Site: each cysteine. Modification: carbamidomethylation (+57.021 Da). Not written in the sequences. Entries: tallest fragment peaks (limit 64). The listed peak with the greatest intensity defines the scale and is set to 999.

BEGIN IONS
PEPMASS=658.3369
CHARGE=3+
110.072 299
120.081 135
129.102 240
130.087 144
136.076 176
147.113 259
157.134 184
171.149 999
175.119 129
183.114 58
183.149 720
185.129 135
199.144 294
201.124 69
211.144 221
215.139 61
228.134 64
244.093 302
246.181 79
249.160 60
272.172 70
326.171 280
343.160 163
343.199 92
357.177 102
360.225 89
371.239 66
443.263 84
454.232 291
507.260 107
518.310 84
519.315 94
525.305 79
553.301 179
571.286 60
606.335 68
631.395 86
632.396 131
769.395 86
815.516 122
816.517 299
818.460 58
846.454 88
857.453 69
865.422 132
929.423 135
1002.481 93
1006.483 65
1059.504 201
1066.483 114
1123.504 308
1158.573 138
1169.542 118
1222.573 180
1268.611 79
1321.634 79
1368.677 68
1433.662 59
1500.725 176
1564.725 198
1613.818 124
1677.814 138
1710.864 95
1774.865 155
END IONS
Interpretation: VVPLDQVVGHCYVM[Oxidation]NVK, very strong, 99%
Modified residues: oxidation on M14; Calculated monoisotopic mass: 1971.9910 Da; Mass error: -1.1 ppm; Backbone bonds with an ion: 14 of 16; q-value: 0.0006; Precursor neutral mass: 1971.989 Da
Explained peaks: 110.072 (imm H), 129.102 (y1-18), 130.087 (y1-17), 136.076 (imm Y), 147.113 (y1), 171.149 (a2), 199.144 (b2), 246.181 (y2), 326.171 (int. PLD), 343.160 (int. DQV), 343.199 (y3-17), 357.177 (int. LDQ), 360.225 (y3), 443.263 (y4-64), 454.232 (int. PLDQ), 507.260 (y4), 553.301 (int. PLDQV), 606.335 (y5), 769.395 (y6), 865.422 (y7-64), 929.423 (y7), 1002.481 (y8-64), 1059.504 (y9-64), 1066.483 (y8), 1123.504 (y9), 1158.573 (y10-64), 1222.573 (y10), 1321.634 (y11), 1500.725 (y13-64), 1564.725 (y13), 1613.818 (y14-64), 1677.814 (y14), 1710.864 (y15-64), 1774.865 (y15)

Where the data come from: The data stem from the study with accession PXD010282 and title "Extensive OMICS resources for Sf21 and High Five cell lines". Species listed for the study: Spodoptera frugiperda and Trichoplusia ni. Conditions of this sample: strain: Sf21; material: cells; extract: tryptic peptides, high pH reversed-phase prefractionated; method: MaxQuant Andromeda peak list, HCD FTMS. Cleaved with trypsin. Multiply charged fragments may be listed at their singly charged m/z, since the data were charge-deconvoluted.